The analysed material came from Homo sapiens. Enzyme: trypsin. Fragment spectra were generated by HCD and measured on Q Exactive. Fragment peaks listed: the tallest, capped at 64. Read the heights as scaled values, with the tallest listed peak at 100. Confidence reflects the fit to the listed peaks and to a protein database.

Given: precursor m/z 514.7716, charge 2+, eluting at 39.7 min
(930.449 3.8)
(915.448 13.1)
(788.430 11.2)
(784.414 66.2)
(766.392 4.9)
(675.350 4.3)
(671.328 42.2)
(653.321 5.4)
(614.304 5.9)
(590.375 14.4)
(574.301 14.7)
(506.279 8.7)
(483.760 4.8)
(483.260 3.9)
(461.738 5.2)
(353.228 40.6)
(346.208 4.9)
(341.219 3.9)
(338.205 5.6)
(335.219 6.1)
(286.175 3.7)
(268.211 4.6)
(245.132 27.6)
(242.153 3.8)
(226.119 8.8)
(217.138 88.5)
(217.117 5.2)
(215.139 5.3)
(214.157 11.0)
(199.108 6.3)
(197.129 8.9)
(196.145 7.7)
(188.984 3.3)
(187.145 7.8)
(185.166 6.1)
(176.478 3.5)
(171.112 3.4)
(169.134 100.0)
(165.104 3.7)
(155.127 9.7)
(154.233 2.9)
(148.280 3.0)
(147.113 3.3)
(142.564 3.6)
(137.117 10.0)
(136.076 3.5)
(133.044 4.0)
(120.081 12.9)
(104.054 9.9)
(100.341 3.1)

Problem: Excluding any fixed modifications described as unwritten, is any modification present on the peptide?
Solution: Yes. Present: carbamidomethylation on C6 and a heavy SILAC label on K9.

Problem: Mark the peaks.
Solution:
ion	m/z
immonium M	104.054
immonium C(cam)	133.044
y1-H2O	137.117
y1	155.127
LG internal	171.112
PT internal	199.108
a2	217.138
b2	245.132
y3-H2O	335.219
y3	353.228
y5	614.304
y6-H2O	653.321
y6	671.328
y7	784.414
y8	915.448

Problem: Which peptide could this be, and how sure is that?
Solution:
* LMLGTC[Carbamidomethyl]PTK[Label:13C(6)15N(2)] | 99%

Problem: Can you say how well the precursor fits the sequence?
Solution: The m/z calculates to 514.7716, so the error is +0.1 ppm.

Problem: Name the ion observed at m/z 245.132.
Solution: Ion: b2. m/z: 245.132. Corresponds to the first 2 residues (LM), charge 1+.

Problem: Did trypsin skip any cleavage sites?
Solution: Count: 0.

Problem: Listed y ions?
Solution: y1, y3, y5, y6, y7 and y8.